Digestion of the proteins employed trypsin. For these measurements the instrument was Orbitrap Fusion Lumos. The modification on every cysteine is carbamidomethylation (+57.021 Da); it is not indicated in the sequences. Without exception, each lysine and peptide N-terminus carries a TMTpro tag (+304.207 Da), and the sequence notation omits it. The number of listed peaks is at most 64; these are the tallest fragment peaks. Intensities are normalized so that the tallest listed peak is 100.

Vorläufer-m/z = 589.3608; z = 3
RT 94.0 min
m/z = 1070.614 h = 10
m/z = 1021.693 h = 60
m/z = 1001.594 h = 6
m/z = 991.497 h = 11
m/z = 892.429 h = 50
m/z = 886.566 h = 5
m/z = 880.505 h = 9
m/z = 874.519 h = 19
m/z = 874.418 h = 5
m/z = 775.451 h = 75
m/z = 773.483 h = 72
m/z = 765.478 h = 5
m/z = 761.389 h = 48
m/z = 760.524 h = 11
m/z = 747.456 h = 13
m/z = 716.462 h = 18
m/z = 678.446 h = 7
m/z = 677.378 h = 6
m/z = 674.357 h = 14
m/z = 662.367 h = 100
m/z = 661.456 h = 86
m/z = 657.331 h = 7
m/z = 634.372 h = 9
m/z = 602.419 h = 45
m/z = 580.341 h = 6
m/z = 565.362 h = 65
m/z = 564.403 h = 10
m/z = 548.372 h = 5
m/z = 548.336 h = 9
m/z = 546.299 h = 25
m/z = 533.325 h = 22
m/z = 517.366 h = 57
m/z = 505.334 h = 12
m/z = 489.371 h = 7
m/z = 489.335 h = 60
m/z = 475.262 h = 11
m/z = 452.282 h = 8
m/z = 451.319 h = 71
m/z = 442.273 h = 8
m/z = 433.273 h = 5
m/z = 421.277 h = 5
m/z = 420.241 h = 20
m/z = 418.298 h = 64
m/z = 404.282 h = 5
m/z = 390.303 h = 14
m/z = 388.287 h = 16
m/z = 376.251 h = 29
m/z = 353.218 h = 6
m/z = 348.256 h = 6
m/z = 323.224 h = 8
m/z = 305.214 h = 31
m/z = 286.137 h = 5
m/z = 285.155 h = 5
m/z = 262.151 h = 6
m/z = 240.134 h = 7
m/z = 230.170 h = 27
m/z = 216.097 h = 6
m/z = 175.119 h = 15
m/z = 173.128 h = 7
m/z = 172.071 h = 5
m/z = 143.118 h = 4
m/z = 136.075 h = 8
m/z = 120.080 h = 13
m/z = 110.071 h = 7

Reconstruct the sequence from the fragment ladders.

For precursor m/z 589.3608 and charge 3+: neutral mass 1765.061 Da.

y series, read from the C-terminus, beginning at water plus a proton (19.018):
y1 451.319: +432.301 = K(+304.21)
y2 565.362: +114.043 = N
y3 678.446: +113.084 = L/I
y4 765.478: +87.032 = S
y5 880.505: +115.027 = D
Gap from the last y ion to MH+: 885.56 = an open gap

b ions: N-terminus first, starting mass one proton (1.007):
b1 376.251: +375.244 = A with the terminal +304.21
b2 489.335: +113.084 = L/I
b3 602.419: +113.084 = L/I
b4 716.462: +114.043 = N
b5 773.483: +57.021 = G
b6 886.566: +113.083 = L/I
b7 1001.594: +115.028 = D

Record: peptide AILNGIDSINK, matched; mass 1765.059 Da, calculated. Caveat: nothing in these steps tells L from I.

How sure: very strong
Explained peaks: int(LNG) (285.16), cleaved tag (305.21), a1 (348.26), b1 (376.25), y1 (451.32), b2 (489.34), y2-NH3 (548.34), y2 (565.36), b3 (602.42), y3 (678.45), b4 (716.46), y4 (765.48), b5 (773.48), y5 (880.51), b6 (886.57), b7 (1001.59), b8-H2O (1070.61)
Probably mixed in: DIELVMSQANVSR (3+, m/z 589.32): y1 (175.12), y2 (262.15), y4 (475.26), b2 (533.33), y5 (546.30), b3 (662.37), y6 (674.36), y7 (761.39), b4 (775.45), b5 (874.52), y8 (892.43), y9 (991.50)